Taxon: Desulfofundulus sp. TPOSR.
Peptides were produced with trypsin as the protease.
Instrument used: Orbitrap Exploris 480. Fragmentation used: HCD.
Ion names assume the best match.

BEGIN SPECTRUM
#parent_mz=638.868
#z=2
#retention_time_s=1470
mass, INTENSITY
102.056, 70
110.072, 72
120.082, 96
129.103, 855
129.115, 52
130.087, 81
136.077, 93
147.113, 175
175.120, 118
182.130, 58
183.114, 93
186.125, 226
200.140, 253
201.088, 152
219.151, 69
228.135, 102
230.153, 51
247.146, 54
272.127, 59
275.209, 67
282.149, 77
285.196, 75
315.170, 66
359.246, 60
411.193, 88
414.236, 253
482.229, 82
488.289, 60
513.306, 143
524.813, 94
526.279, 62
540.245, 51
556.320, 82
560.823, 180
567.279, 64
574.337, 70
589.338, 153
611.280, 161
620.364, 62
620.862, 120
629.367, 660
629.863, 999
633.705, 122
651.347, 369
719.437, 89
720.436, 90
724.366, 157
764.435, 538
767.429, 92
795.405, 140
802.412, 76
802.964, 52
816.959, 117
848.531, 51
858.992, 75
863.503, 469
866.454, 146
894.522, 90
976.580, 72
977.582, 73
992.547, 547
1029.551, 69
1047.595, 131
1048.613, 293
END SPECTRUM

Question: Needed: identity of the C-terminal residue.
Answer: R, arginine.

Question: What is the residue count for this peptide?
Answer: Residues: 11.

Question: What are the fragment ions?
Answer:
ion	m/z
y1	175.120
y3	359.246
y4	488.289
y5	651.347
y6	764.435
y7	863.503
y8	992.547
y9(2+)	560.823
y10(2+)	589.338
b3	285.196
b4	414.236
b5	513.306
a2	129.103
p-H2O(2+)	629.863
internal GK	186.125
internal GKE	315.170
imm(E)	102.056
imm(R)	129.115
imm(Y)	136.077

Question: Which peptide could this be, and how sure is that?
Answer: VGKEVIYELAR (firm, 99%)

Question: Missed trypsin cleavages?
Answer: Missed after K3; count 1.

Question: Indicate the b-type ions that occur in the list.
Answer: b3, b4 and b5.

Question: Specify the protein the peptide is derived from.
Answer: Bacillopeptidase F (SAMN02745219_03208, A0A1M6LPT4, Desulfofundulus thermosubterraneus), residues 159 to 169.

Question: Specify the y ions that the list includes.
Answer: y1, y3, y4, y5, y6, y7, y8, y9 and y10.